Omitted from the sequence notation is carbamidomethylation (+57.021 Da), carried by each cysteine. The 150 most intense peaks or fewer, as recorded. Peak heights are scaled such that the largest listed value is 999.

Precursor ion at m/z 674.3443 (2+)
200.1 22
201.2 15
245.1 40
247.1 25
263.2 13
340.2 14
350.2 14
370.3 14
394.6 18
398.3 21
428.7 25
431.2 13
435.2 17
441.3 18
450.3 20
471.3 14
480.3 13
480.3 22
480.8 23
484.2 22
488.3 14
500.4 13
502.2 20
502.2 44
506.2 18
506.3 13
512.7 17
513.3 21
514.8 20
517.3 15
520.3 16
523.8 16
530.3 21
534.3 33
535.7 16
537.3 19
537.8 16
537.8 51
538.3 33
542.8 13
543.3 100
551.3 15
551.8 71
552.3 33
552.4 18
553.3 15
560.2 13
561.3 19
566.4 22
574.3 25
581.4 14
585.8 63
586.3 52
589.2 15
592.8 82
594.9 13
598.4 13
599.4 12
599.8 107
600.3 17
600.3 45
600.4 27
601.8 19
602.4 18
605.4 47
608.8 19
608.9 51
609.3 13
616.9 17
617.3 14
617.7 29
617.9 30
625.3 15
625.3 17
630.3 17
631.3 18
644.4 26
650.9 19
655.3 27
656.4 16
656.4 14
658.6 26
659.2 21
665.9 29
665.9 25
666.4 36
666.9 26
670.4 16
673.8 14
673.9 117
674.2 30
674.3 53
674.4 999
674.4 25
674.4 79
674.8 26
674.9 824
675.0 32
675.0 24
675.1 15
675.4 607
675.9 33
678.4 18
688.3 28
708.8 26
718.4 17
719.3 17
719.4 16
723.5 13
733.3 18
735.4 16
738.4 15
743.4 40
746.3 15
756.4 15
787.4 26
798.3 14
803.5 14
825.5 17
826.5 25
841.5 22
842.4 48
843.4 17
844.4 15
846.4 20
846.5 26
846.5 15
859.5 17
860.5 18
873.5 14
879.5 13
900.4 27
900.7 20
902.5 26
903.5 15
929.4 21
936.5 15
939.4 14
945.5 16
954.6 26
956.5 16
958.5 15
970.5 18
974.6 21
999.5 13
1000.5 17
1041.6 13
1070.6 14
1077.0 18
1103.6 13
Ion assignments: 263.2 = y2+ +LM | 506.2 = y4+ +KD | 605.4 = y5+ +V | 718.4 = y6+ +I | 846.5 = y7+ +K | 974.6 = y9+ +GA | 1103.6 = y10+ +E | 552.3 = y10++ | 245.1 = b2+ +DE | 431.2 = b4+ +EG | 502.2 = b5+ +A | 630.3 = b6+ +K | 743.4 = b7+ +I | 842.4 = b8+ +V | 970.5 = b9+ +K | 599.8 = b11++ +DL | 484.2 = b5-H2O+ | 543.3 = b10++ or y10-H2O++ | 843.4 = b8+ M+1
Assignment: DEEGAKIVKDLM 75%; else DEEGAKIVKDIM 20%

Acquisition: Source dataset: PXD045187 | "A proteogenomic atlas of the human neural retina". Origin (species): Homo sapiens. Retina homogenised, reduced/alkylated, in-solution digestion with trypsin, chymotrypsin or LysC+AspN; Evosep One C18 (30 samples/day), timsTOF Pro 2, positive mode dda-PASEF. enzyme=chymotrypsin. Source instrument: timsTOF Pro 2. Fragments were measured at unit resolution, so match them within 0.5 m/z.